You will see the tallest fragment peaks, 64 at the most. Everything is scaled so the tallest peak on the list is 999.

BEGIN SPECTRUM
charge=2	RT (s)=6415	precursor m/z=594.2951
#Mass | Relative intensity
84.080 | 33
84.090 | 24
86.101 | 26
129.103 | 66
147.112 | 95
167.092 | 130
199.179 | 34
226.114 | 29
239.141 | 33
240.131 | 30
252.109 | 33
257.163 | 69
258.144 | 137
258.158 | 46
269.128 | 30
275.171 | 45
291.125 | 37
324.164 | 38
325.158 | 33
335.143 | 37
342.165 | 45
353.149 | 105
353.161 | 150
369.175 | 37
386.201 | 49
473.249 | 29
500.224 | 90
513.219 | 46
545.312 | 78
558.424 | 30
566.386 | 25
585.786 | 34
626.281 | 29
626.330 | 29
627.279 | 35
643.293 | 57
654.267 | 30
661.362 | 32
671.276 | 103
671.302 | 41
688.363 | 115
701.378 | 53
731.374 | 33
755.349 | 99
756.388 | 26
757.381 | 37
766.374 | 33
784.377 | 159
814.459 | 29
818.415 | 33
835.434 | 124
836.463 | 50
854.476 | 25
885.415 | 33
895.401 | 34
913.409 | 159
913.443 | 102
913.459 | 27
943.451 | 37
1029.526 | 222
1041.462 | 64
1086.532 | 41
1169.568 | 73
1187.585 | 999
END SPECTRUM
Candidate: TGH(+57.02)FGNLEQK
Certainty: 70%
Other candidates: (+57.02)-TGHFGNLEQK (15%)
Protein match: CagA (cagA, Q8KZH7) | Organism: Helicobacter pylori | Observed mass: 1186.576 Da
Assignments, assuming the first: {"imm K-NH3": 84.080, "y1-H2O": 129.103, "y1": 147.112, "y2-H2O": 257.163, "y2-NH3": 258.144, "y2": 275.171, "a3": 325.158, "b3-H2O": 335.143, "b3": 353.161, "y3-H2O": 386.201, "b4": 500.224, "internal H(+57.02)FGN": 513.219, "precursor-NH3^2": 585.786, "a6": 643.293, "b6-NH3": 654.267, "b6": 671.302, "y6": 688.363, "b7-H2O": 766.374, "b7": 784.377, "y7-NH3": 818.415, "y7": 835.434, "b8-H2O": 895.401, "b8": 913.409, "y8": 1029.526, "b9": 1041.462, "y9": 1086.532, "precursor": 1187.585}

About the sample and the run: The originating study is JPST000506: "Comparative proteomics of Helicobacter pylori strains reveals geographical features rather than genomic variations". The sample: organism: Helicobacter pylori. Cleaved with trypsin.